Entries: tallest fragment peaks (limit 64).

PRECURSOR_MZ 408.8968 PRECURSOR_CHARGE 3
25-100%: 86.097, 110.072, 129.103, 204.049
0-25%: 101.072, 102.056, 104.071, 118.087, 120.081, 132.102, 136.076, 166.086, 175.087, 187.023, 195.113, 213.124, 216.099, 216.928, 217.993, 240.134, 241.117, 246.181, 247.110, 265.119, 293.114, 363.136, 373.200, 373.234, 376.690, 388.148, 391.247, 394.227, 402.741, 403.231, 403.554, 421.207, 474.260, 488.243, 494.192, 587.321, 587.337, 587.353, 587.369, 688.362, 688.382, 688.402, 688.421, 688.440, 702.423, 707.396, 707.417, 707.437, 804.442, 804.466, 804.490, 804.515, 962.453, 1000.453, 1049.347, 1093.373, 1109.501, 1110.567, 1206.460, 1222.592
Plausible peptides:
1. KEYPPHVQKV - 99%
Elemental formula: C57H89N15O15; Monoisotopic mass: 1223.6663 Da; Precursor neutral mass: 1223.669 Da
Identified fragments:
110.07  Imm-H
136.08  Imm-Y
402.74  y7++
240.13  b2-H2O
118.09  y1
246.18  y2
241.12  b2-NH3
804.47  y7
102.06  Imm-E
101.07  Imm-Q
707.42  y6
421.21  b3
376.69  b6++
394.23  y7-NH3++

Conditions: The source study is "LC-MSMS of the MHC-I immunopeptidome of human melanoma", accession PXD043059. Sample organism: Homo sapiens. The sample: extract: MHC class I immunoprecipitated peptides. Digestion protocol: none (no protease). What were the spectra measured on? orbitrap.